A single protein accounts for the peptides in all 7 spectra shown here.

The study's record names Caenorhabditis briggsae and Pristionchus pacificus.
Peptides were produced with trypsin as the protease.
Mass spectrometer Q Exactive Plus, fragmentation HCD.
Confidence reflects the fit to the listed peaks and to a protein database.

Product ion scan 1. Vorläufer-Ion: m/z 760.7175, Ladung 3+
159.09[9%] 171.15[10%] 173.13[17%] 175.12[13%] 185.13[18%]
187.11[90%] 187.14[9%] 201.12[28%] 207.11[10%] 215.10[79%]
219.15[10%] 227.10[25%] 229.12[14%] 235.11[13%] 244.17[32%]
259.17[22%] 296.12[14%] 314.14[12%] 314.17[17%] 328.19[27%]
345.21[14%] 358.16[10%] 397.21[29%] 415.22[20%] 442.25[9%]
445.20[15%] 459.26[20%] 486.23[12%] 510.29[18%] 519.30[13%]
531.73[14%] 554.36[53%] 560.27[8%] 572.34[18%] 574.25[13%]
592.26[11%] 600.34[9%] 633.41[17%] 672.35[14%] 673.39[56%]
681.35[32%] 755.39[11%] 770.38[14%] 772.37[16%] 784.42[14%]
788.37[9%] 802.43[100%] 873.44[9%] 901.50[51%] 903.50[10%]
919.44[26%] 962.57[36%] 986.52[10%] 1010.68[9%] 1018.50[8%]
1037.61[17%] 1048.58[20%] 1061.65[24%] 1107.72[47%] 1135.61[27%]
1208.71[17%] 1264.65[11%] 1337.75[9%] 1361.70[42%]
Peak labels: y2 +PK = 244.17 | y3 +T = 345.21 | y4 +N = 459.26 | y5 +I = 572.34 | y6 +T = 673.39 | y7 +E = 802.43 | y8 +V = 901.50 | y9 +F = 1048.58 | y10 +S = 1135.61 | y11 +E = 1264.65 | y12 +P = 1361.70 | y12^2+ = 681.35 | b2 +DV = 215.10 | b3 +L = 328.19 | b4 +S = 415.22 | b7 +LED = 772.37 | b8 +F = 919.44 | y7-H2O = 784.42 | y8-H2O^2+ = 442.25 | y12-H2O^2+ = 672.35 | b4-H2O = 397.21 | b5-H2O = 510.29 | a2 = 187.11 | internal LS-CO = 173.13 | internal LS = 201.12 | internal SF-CO = 207.11 | internal PE = 227.10 | internal VE = 229.12 | internal SF = 235.11 | internal PES-H2O = 296.12 | internal PES = 314.14 | internal LED = 358.16 | internal SLED = 445.20 | internal PESFV = 560.27
Peptide call: DVLSLEDFPESFVETINTPK
Match confidence: 0.99
Other contenders: n/a
Probably co-isolated: IAEFVDTIFVVLR, 2+, precursor 761.44. Ions: y1 = 175.12 | b2 = 185.13 | b3 = 314.17 | y5 = 633.41 | y8 = 962.57 | y10 = 1208.71 | y11 = 1337.75

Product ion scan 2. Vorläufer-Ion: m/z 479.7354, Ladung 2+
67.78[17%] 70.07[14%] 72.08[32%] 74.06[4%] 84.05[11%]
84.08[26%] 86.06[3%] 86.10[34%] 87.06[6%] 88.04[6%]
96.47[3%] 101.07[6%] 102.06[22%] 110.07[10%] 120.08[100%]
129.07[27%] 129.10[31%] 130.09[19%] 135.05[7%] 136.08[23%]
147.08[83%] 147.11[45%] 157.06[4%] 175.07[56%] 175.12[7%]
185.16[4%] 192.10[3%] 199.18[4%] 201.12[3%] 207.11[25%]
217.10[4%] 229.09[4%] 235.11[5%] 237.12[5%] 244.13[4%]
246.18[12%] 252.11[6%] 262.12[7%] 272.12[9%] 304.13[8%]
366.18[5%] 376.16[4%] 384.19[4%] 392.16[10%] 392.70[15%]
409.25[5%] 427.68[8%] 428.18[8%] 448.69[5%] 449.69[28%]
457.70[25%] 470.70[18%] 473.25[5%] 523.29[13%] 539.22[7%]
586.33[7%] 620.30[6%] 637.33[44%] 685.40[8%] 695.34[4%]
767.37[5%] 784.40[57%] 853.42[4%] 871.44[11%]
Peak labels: y1 +K = 147.11 | y2 +V = 246.18 | y3 +Y = 409.25 | y4 +N = 523.29 | y5 +N = 637.33 | y6 +F = 784.40 | y6^2+ = 392.70 | y7 +S = 871.44 | b2 +SS = 175.07 | y1-H2O = 129.10 | y1-NH3 = 130.09 | y5-NH3 = 620.30 | y6-NH3 = 767.37 | y6-NH3^2+ = 384.19 | y7-H2O = 853.42 | b2-H2O = 157.06 | b3-H2O = 304.13 | a2 = 147.08 | internal SF-CO = 207.11 | internal SF-H2O = 217.10 | internal NN = 229.09 | internal SF = 235.11 | internal FN = 262.12 | internal FNN = 376.16 | internal NNY = 392.16 | internal FNNY = 539.22 | immonium V = 72.08 | immonium K-NH3 = 84.08 | immonium N = 87.06 | immonium F = 120.08 | immonium Y = 136.08
Peptide call: SSFNNYVK
Match confidence: 0.99
Other contenders: n/a

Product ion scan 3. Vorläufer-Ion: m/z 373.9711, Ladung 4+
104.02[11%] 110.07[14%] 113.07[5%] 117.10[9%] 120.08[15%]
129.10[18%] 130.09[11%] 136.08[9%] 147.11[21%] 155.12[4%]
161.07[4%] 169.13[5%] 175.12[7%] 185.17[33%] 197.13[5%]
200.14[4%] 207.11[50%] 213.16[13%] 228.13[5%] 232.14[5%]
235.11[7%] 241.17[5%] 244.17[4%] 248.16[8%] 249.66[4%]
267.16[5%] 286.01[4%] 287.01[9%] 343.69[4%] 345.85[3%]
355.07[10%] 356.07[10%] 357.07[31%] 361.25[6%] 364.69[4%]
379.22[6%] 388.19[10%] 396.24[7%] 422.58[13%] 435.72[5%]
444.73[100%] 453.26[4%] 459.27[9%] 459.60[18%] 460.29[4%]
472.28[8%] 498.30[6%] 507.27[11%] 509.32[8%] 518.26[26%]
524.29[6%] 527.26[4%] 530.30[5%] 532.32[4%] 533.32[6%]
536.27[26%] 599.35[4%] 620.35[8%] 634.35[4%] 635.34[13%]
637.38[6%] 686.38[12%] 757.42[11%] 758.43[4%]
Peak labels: y1 +K = 147.11 | y2 +T = 248.16 | y3 +I = 361.25 | y4 +H = 498.30 | y4^2+ = 249.66 | y5 +T = 599.35 | y6 +S = 686.38 | y6^2+ = 343.69 | y7 +A = 757.42 | y7^2+ = 379.22 | y12^3+ = 422.58 | b2 +VQ = 228.13 | y1-H2O = 129.10 | y1-NH3 = 130.09 | a2 = 200.14 | immonium H = 110.07
Peptide call: VQARPALASTHITK
Match confidence: 0.99
Other contenders: n/a

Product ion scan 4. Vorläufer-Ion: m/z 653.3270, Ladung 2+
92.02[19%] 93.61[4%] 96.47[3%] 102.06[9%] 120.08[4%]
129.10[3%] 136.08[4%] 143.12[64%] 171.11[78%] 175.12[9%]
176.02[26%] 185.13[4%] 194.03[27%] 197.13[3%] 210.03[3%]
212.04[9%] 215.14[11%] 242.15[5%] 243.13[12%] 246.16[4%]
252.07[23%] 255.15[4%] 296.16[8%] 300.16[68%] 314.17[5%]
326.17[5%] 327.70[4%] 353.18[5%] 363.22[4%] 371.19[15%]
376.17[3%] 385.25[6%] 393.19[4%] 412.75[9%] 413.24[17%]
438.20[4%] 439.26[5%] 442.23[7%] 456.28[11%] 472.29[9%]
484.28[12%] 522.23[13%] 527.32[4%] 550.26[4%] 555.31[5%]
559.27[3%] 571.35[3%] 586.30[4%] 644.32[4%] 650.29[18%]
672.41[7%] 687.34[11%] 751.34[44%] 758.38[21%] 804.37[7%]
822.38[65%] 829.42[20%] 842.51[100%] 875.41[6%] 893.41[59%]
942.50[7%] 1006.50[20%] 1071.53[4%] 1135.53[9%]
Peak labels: y1 +R = 175.12 | y2 +A = 246.16 | y3 +M[+15.9949] = 393.19 | y4 +E = 522.23 | y5 +Q = 650.29 | y6 +T = 751.34 | y6^2+ = 376.17 | y7 +A = 822.38 | y8 +A = 893.41 | y9 +L = 1006.50 | y10 +E = 1135.53 | b2 +GI = 171.11 | b3 +E = 300.16 | b4 +L = 413.24 | b5 +A = 484.28 | b6 +A = 555.31 | y5-CH4SO = 586.30 | y6-CH4SO = 687.34 | y7-CH4SO = 758.38 | y7-H2O = 804.37 | y8-CH4SO = 829.42 | y8-H2O = 875.41 | y8-H2O^2+ = 438.20 | y9-CH4SO = 942.50 | y10-H2O^2+ = 559.27 | a2 = 143.12 | a4 = 385.25 | a5 = 456.28 | a6 = 527.32 | parent-H2O^2+ = 644.32 | internal LA = 185.13 | internal IE-CO = 215.14 | internal IE = 243.13 | internal ELA-H2O = 296.16 | internal ELA = 314.17 | immonium E = 102.06
Peptide call: GIELAATQEM[+15.9949]AR
Match confidence: 0.99
Other contenders: n/a

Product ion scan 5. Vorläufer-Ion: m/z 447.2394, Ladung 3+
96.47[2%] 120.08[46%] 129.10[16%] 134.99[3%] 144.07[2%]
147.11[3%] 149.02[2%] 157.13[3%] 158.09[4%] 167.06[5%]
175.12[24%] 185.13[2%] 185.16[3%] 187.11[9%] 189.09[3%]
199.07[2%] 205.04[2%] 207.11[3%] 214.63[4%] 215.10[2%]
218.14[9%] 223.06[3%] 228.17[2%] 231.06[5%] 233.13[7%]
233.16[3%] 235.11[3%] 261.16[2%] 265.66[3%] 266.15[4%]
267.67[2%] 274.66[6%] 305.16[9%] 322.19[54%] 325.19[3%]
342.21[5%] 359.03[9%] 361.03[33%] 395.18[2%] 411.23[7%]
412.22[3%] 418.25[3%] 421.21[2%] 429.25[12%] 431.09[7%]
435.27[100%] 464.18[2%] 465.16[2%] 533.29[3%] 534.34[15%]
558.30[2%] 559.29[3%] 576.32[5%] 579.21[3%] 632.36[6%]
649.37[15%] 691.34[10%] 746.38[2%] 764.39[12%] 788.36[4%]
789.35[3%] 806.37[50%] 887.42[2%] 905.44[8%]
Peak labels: y1 +R = 175.12 | y2 +F = 322.19 | y3 +I = 435.27 | y3^2+ = 218.14 | y4 +V = 534.34 | y4^2+ = 267.67 | y5 +D = 649.37 | y5^2+ = 325.19 | y6 +D = 764.39 | b2 +KV = 228.17 | b3 +N = 342.21 | b4 +S = 429.25 | b5 +F = 576.32 | b6 +D = 691.34 | b7 +D = 806.37 | b8 +V = 905.44 | y1-NH3 = 158.09 | y2-NH3 = 305.16 | y3-NH3 = 418.25 | y6-H2O = 746.38 | b4-H2O = 411.23 | b4-NH3 = 412.22 | b5-H2O = 558.30 | b5-NH3 = 559.29 | b7-H2O = 788.36 | b7-NH3 = 789.35 | b7-NH3^2+ = 395.18 | b8-H2O = 887.42 | internal DV-CO = 187.11 | internal SF-CO = 207.11 | internal DV = 215.10 | internal DD = 231.06 | internal IF-CO = 233.16 | internal SF = 235.11 | internal IF = 261.16 | internal NSFD = 464.18 | internal SFDD = 465.16 | immonium F = 120.08
Peptide call: KVNSFDDVIFR
Match confidence: 0.99
Other contenders: n/a

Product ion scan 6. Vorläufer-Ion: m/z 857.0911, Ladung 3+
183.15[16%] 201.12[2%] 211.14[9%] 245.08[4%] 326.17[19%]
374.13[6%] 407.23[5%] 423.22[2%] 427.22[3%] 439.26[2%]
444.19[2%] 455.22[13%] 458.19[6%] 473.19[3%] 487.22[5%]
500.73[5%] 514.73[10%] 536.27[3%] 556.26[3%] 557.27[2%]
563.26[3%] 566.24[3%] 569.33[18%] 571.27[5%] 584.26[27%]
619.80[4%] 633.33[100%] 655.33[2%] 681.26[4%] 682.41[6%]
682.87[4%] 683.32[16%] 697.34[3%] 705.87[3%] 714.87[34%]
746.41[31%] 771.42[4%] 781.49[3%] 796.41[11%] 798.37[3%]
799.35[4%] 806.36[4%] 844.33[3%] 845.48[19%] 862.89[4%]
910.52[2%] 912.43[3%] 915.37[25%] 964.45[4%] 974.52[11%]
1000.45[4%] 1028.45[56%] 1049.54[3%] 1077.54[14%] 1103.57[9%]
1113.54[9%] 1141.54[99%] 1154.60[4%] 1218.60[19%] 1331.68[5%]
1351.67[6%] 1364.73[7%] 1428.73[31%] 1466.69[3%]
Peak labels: y3 +M[+15.9949]IK = 407.23 | y4 +E = 536.27 | y5 +P = 633.33 | y6 +I = 746.41 | y7 +V = 845.48 | y8 +E = 974.52 | y9 +E = 1103.57 | y10 +D = 1218.60 | y11 +I = 1331.68 | y12 +P = 1428.73 | y12^2+ = 714.87 | y13^2+ +L = 771.42 | b4 = 566.24 | b5 +D = 681.26 | b6 +Y = 844.33 | b7 +A = 915.37 | b7^2+ = 458.19 | b8 +L = 1028.45 | b8^2+ = 514.73 | b9 +L = 1141.54 | b9^2+ = 571.27 | b10^2+ +P = 619.80 | b11 +I = 1351.67 | b12 +D = 1466.69 | b13^2+ +E = 798.37 | b14^2+ +E = 862.89 | b15^2+ +V = 912.43 | y5-CH4SO = 569.33 | y6-CH4SO = 682.41 | y7-CH4SO = 781.49 | y10-CH4SO = 1154.60 | y12-CH4SO = 1364.73 | y12-CH4SO^2+ = 682.87 | y12-H2O^2+ = 705.87 | b8-CH4SO = 964.45 | b9-CH4SO = 1077.54 | a8 = 1000.45 | a9 = 1113.54 | internal LP-CO = 183.15 | internal LP = 211.14 | internal DE = 245.08 | internal PID = 326.17 | internal LPID = 439.26 | internal PIDE = 455.22 | internal DEEV = 473.19 | internal IPEM[+15.9949] = 487.22 | internal PIDEE = 584.26 | internal PIDEEV = 683.32
Peptide call: FRDM[+15.9949]DYALLPIDEEVIPEM[+15.9949]IK
Match confidence: 0.99
Other contenders: n/a

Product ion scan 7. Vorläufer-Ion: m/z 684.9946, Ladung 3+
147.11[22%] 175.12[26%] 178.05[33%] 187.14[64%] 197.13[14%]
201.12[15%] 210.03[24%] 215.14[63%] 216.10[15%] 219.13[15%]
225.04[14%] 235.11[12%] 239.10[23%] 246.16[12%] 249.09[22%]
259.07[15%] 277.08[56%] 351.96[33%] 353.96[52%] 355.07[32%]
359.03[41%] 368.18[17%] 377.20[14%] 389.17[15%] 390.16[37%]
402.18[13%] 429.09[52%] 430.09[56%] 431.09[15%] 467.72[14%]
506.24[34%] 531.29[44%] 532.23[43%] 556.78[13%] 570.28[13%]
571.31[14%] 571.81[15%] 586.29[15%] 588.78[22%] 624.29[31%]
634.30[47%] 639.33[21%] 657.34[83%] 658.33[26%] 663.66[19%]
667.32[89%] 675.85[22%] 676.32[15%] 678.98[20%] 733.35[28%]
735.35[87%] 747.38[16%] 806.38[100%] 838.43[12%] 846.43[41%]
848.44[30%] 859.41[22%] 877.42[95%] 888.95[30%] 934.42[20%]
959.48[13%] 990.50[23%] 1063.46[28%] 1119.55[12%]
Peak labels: y1 +R = 175.12 | y2 +A = 246.16 | y3 +M = 377.20 | y4 +E = 506.24 | y5 +Q = 634.30 | y6 +T = 735.35 | y6^2+ = 368.18 | y7 +A = 806.38 | y8 +A = 877.42 | y9 +L = 990.50 | y10 +E = 1119.55 | y15^2+ = 838.43 | y16^2+ +T = 888.95 | b2 +M[+15.9949]E = 277.08 | b8 = 934.42 | b8^2+ = 467.72 | b9 +E = 1063.46 | b9^2+ = 532.23 | b10^2+ +L = 588.78 | b11^2+ +A = 624.29 | y8-H2O = 859.41 | b2-H2O = 259.07 | a2 = 249.09 | parent-CH4SO^3+ = 663.66 | parent-H2O^3+ = 678.98
Peptide call: M[+15.9949]ETEEKGIELAATQEMAR
Match confidence: 0.99
Other contenders: n/a

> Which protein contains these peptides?
Uncharacterized protein (WBGene00103107, A0A454XRW9, Pristionchus pacificus).